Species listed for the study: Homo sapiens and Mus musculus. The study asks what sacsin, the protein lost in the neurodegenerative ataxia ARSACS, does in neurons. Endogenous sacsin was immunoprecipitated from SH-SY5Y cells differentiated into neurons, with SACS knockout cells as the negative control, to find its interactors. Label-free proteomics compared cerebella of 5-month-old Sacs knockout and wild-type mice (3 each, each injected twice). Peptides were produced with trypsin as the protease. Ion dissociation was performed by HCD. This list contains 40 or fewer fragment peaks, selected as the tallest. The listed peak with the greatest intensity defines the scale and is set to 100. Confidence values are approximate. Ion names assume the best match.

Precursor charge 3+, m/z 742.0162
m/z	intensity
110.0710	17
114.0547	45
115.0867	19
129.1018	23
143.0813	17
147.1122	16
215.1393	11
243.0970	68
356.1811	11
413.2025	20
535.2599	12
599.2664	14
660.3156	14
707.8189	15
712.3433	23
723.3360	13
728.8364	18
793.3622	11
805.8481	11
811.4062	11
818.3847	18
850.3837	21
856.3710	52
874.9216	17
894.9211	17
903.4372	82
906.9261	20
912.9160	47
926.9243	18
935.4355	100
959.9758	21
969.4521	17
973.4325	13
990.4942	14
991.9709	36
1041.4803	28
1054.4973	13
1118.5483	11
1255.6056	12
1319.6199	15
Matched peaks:
ion	m/z
y_1	147.1122
y_13^2+	805.8481
y_14^2+	856.3710
y_15^2+	912.9160
y_16^2+	969.4521
y_18^2+	1041.4803
b_2	143.0813
y_1-H2O	129.1018
a_2	115.0867
Hits:
- AAGSLLTDEC[+57.0215]RTLQNC[+57.0215]ETGK 90%
Mods: carbamidomethylation on C10 and carbamidomethylation on C16
Molecular formula: C88H150N28O35S2
Error: +0.4 ppm
Intensity explained: 24%
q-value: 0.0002